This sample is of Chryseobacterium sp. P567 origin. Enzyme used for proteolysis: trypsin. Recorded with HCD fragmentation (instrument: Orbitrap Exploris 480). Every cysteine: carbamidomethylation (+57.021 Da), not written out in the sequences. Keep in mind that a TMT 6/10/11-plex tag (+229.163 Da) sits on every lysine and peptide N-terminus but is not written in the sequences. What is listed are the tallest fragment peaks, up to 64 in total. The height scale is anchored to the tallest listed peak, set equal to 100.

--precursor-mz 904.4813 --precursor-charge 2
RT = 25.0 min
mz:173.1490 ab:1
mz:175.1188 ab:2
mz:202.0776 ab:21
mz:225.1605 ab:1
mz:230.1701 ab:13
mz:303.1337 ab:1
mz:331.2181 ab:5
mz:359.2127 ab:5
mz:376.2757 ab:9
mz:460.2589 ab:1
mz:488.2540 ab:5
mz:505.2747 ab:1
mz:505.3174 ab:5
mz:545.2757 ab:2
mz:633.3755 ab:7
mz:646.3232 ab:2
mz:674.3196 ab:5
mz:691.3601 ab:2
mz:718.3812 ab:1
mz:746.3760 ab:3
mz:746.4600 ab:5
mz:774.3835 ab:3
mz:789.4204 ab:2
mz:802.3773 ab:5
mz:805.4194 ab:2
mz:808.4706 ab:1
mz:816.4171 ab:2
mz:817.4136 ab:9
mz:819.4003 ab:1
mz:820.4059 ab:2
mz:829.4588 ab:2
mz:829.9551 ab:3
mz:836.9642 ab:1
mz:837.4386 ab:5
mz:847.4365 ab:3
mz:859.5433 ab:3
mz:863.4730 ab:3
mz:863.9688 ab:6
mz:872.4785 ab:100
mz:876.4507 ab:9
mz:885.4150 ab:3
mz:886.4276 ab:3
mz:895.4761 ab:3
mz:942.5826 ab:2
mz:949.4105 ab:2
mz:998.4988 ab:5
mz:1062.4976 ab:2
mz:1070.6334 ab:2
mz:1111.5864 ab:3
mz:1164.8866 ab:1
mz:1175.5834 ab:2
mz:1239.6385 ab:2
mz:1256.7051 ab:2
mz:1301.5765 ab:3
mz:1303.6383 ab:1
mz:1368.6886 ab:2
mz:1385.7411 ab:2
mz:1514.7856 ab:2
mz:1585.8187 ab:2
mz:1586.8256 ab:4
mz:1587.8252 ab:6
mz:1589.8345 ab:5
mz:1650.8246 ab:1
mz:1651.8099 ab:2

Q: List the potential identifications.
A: EEGEQM(+15.99)LIQEK
ID confidence: 99%

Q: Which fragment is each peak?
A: 230.17 cleaved tag, 331.22 a1, 359.21 b1, 376.28 y1, 460.26 a2, 488.25 b2, 505.32 y2, 545.28 b3, 633.38 y3, 646.32 a4, 674.32 b4, 746.46 y4, 774.38 a5, 802.38 b5, 859.54 y5, 872.48 precursor-CH4SO++, 885.42 b6-CH4SO, 895.48 precursor-H2O++, 942.58 y6-CH4SO, 949.41 b6, 998.50 b7-CH4SO, 1062.50 b7, 1070.63 y7-CH4SO, 1111.59 b8-CH4SO, 1175.58 b8, 1239.64 b9-CH4SO, 1256.71 y9-CH4SO, 1303.64 b9, 1368.69 b10-CH4SO, 1385.74 y10-CH4SO